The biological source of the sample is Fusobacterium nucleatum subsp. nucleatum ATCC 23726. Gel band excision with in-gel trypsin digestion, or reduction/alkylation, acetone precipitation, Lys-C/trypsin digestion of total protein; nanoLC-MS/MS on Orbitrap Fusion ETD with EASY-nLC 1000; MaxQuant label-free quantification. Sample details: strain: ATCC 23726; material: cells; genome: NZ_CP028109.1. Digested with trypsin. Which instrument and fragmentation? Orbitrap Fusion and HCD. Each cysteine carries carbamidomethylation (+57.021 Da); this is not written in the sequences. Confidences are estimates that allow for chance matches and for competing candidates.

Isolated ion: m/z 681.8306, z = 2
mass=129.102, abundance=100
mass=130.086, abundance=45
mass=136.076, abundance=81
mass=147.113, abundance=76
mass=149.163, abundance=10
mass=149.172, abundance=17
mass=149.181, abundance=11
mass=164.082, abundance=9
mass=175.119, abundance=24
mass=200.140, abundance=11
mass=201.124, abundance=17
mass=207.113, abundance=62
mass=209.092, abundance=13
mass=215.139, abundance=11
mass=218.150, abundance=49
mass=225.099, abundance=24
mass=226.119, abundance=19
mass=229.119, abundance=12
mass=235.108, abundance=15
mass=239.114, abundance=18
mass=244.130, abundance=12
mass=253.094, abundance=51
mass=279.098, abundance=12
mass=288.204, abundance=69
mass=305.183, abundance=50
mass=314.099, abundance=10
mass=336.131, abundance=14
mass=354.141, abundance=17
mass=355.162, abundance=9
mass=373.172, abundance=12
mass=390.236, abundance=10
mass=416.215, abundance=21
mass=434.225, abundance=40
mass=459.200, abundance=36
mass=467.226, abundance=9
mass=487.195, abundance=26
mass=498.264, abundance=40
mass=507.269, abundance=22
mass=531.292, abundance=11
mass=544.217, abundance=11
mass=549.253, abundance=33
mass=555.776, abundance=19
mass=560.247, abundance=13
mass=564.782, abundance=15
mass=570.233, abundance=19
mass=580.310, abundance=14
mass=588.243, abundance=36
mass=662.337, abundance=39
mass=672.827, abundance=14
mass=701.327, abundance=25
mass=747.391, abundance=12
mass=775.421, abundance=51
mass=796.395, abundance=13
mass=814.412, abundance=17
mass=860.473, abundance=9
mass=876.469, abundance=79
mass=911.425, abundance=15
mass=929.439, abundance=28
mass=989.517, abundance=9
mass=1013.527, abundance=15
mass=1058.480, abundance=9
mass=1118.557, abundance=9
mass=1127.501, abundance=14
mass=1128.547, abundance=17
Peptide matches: {"AYDHTLLDESAK": "99%"}
Matched intensity: 82%
Bond coverage: 10 of 11
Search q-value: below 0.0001
Protein match: Small ribosomal subunit protein uS10 (rpsJ, Q8RIF4)
Position in protein: 12-23
Species: Fusobacterium nucleatum
Measured neutral mass: 1361.647 Da
Order taken from the database: A1-Y2
Assignments: {"y(1)-H2O": 129.102, "y(1)-NH3": 130.086, "Y immonium": 136.076, "y(1)": 147.113, "y(2)-H2O": 200.140, "y(2)-NH3": 201.124, "a(2)": 207.113, "internal-TL": 215.139, "y(2)": 218.150, "internal-DH-CO": 225.099, "internal-LD": 229.119, "b(2)": 235.108, "internal-HT": 239.114, "internal-DH": 253.094, "internal-YD": 279.098, "y(3)": 305.183, "internal-DHT-H2O": 336.131, "internal-DHT": 354.141, "y(4)-H2O": 416.215, "y(4)": 434.225, "a(4)": 459.200, "internal-DHTL": 467.226, "b(4)": 487.195, "y(9)-H2O++": 498.264, "y(9)++": 507.269, "y(5)": 549.253, "y(10)-H2O++": 555.776, "a(5)": 560.247, "y(10)++": 564.782, "b(5)-H2O": 570.233, "b(5)": 588.243, "y(6)": 662.337, "precursor-H2O++": 672.827, "b(6)": 701.327, "y(7)": 775.421, "b(7)-H2O": 796.395, "b(7)": 814.412, "y(8)": 876.469, "b(8)-H2O": 911.425, "b(8)": 929.439, "y(9)": 1013.527, "b(9)": 1058.480, "b(10)-H2O": 1127.501, "y(10)": 1128.547}